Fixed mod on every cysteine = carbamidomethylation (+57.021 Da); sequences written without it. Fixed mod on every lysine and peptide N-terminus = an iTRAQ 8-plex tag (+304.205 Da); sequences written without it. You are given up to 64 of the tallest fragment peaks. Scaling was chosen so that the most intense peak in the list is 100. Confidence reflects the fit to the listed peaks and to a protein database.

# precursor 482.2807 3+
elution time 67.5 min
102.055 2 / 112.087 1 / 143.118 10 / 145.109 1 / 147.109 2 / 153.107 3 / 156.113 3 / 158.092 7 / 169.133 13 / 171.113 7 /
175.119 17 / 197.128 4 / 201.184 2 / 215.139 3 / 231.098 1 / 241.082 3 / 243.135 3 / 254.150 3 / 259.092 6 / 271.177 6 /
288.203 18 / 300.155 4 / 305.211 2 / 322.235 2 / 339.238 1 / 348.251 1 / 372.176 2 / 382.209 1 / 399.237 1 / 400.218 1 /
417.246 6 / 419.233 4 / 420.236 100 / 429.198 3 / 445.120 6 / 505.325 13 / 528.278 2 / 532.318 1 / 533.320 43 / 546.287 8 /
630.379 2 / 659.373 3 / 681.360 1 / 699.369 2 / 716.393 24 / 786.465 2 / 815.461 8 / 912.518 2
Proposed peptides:
1) DLPVGLEELR [0.99]
Molecular formula: C57[13C]7H109N16[15N]O20 | Theoretical neutral mass: 1443.8240 Da | Share of listed intensity explained: 92% | Cleavages seen: 9 of 9 | Residues whose order the peaks leave open: none
Ion assignments: 102.055: imm E, 112.087: imm R-NH3, 143.118: GL-CO internal, 158.092: y1-NH3+, 169.133: PV-CO internal, 171.113: GL internal, 175.119: y1+, 197.128: PV internal, 215.139: LE-CO internal, 231.098: EE-CO internal, 241.082: EE-H2O internal, 243.135: LE internal, 254.150: PVG internal, 259.092: EE internal, 271.177: y2-NH3+, 288.203: y2+, 300.155: GLE internal, 305.211: tag ion, 372.176: LEE internal, 399.237: y3-H2O+, 400.218: y3-NH3+, 417.246: y3+, 420.236: b1+, 429.198: GLEE internal, 505.325: a2+, 528.278: y4-H2O+, 533.320: b2+, 546.287: y4+, 630.379: b3+, 659.373: y5+, 699.369: y6-NH3+, 716.393: y6+, 786.465: b5+, 815.461: y7+, 912.518: y8+

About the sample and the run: Species sampled: Rattus rattus. Recorded for this sample: material: INS-1E insulinoma cells; strain: INS-1E. Proteolysis: trypsin. The mass spectrometer used was LTQ Orbitrap Velos, with HCD as the fragmentation method.